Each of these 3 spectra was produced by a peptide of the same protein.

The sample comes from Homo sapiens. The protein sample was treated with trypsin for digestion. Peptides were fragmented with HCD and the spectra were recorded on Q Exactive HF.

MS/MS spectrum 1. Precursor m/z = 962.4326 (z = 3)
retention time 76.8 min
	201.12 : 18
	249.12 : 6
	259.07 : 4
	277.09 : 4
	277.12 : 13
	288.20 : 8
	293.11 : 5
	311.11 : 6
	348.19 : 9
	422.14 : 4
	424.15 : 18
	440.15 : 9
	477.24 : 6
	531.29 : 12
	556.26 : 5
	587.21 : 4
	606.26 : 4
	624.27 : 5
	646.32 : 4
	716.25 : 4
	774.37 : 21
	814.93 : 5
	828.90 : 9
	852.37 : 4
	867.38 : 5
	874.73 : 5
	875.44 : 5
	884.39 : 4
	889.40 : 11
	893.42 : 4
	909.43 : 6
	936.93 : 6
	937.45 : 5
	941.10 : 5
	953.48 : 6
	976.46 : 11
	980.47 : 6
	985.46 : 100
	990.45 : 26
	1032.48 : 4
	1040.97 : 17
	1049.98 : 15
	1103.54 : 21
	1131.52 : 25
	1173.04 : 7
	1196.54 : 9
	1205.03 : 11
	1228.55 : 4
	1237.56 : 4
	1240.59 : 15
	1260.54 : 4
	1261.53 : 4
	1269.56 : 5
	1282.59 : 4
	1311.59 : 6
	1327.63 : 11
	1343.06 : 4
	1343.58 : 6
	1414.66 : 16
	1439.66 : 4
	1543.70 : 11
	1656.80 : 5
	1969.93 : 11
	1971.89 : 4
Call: SIFEM(+15.99)YEPSELESSHLTDQDNEIR, 99%
Explained peaks:
  201.12 b2
  249.12 int FE-CO
  259.07 int EM(+15.99)-H2O
  277.09 int EM(+15.99)
  277.12 int FE
  288.20 y2
  293.11 int YE
  311.11 int M(+15.99)Y
  348.19 b3
  422.14 int EM(+15.99)Y-H2O
  424.15 int FEM(+15.99)
  440.15 int EM(+15.99)Y
  477.24 b4
  531.29 y4
  556.26 int PSELE
  606.26 b5-H2O
  624.27 b5
  646.32 y5
  774.37 y6
  828.90 y14(2+)
  889.40 y7
  893.42 y15(2+)
  936.93 y16(2+)
  941.10 prec-CH4SO(3+)
  976.46 y17-H2O(2+)
  985.46 y17(2+)
  990.45 y8
  1040.97 y18-H2O(2+)
  1049.98 y18(2+)
  1103.54 y9
  1131.52 y19(2+)
  1173.04 y20-CH4SO(2+)
  1205.03 y20(2+)
  1240.59 y10
  1260.54 y21-H2O(2+)
  1269.56 y21(2+)
  1327.63 y11
  1414.66 y12
  1543.70 y13
  1656.80 y14
  1969.93 y17

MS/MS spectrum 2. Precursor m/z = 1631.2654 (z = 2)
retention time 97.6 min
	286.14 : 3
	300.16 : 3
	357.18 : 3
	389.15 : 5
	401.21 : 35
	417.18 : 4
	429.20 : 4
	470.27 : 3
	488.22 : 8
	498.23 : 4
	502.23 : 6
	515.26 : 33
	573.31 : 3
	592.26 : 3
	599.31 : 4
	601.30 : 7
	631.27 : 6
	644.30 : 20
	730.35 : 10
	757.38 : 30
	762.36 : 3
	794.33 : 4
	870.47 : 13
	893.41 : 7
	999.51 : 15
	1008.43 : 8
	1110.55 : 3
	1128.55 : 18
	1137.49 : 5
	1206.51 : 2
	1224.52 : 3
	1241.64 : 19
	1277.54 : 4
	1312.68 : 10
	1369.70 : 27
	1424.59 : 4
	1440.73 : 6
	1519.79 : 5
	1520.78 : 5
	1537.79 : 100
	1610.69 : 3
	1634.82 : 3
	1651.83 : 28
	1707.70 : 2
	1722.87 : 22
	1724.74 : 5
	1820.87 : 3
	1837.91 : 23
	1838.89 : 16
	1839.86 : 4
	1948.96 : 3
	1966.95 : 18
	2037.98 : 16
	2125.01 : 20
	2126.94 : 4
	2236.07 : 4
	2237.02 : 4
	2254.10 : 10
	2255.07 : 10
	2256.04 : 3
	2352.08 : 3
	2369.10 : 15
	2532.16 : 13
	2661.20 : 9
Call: MAVDALEYDESAEDANPAGALEEILENPER, 90%
Explained peaks:
  286.14 int AVD
  300.16 int DAL
  357.18 int LEN
  401.21 y3
  417.18 b4
  429.20 int DALE
  488.22 b5
  498.23 y4-NH3
  515.26 y4
  573.31 a6
  601.30 b6
  644.30 y5
  730.35 b7
  757.38 y6
  870.47 y7
  893.41 b8
  999.51 y8
  1008.43 b9
  1110.55 y9-H2O
  1128.55 y9
  1137.49 b10
  1206.51 b11-H2O
  1224.52 b11
  1241.64 y10
  1277.54 b12-H2O
  1312.68 y11
  1369.70 y12
  1424.59 b13
  1440.73 y13
  1519.79 y14-H2O
  1520.78 y14-NH3
  1537.79 y14
  1634.82 y15-NH3
  1651.83 y15
  1722.87 y16
  1820.87 y17-NH3
  1837.91 y17
  1966.95 y18
  2037.98 y19
  2125.01 y20
  2237.02 y21-NH3
  2352.08 y22-NH3
  2369.10 y22
  2532.16 y23
  2661.20 y24

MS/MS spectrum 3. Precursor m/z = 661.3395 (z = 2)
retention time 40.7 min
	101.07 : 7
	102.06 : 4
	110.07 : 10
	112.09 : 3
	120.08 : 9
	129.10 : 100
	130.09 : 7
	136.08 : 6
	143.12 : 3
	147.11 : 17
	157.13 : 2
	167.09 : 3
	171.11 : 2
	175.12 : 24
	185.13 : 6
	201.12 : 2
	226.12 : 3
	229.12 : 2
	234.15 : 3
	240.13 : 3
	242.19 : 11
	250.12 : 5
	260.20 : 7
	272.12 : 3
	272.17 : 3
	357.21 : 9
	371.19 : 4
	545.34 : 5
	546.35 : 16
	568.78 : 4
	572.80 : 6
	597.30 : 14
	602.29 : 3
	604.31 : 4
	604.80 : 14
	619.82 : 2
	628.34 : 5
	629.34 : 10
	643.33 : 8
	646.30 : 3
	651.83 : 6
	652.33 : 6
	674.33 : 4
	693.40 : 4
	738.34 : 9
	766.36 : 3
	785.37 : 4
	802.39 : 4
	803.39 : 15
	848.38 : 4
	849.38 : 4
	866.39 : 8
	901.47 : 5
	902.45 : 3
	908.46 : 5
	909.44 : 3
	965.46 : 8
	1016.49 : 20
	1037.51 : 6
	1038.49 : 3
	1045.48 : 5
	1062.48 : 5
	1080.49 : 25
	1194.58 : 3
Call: LKDVQSM(+15.99)DELK, 99%
Explained peaks:
  101.07 Imm-Q
  102.06 Imm-E
  129.10 y1-H2O
  130.09 y1-NH3
  147.11 y1
  242.19 b2
  260.20 y2
  357.21 b3
  572.80 y10-CH4SO(2+)
  604.80 y10(2+)
  629.34 prec-CH4SO(2+)
  652.33 prec-H2O(2+)
  738.34 y6
  802.39 y7-CH4SO
  848.38 y7-H2O
  866.39 y7
  965.46 y8
  1016.49 y9-CH4SO
  1062.48 b9
  1080.49 y9

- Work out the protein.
  Transcription elongation factor SPT6 (SUPT6H, Q7KZ85).